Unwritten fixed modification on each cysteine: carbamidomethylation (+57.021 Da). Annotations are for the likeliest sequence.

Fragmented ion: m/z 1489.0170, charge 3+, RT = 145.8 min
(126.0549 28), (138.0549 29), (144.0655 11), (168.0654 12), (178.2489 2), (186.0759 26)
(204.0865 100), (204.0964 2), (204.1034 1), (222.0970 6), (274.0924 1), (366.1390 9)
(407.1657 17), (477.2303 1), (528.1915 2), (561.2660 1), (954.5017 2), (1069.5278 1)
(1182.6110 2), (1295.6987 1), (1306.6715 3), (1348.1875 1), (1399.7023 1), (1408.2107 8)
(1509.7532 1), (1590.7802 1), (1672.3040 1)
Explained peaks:
- oxonium HexNAc fragment, 138.0549
- oxonium HexNAc fragment, 144.0655
- oxonium HexNAc-2H2O, 168.0654
- oxonium HexNAc-H2O, 186.0759
- oxonium HexNAc, 204.0865
- oxonium HexHexNAc, 366.1390
- y4, 477.2303
- oxonium Hex2HexNAc, 528.1915
- b5, 561.2660
- y8, 954.5017
- y9, 1069.5278
- y10, 1182.6110
- y11, 1295.6987
- Y0++, 1306.6715
- Y1++, 1408.2107
- Y2++, 1509.7532
- Y3++, 1590.7802
Sequence: AFENVTDLQWLILDHNLLENSK, glycosylated (about 1851 Da of glycan, composition uncertain), taking the precursor as the M+2 isotope peak - high, 90%
Neutral mass: 4464.029 Da

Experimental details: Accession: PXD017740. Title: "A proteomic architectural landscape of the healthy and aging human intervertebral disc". Source species: Homo sapiens. Sample details: material: intervertebral disc; extract: 4M guanidine hydrochloride extract, tryptic peptides; fraction: high pH reversed-phase fraction 2. Digestion of the proteins employed trypsin. Note that the data were acquired on Orbitrap Fusion Lumos with HCD fragmentation.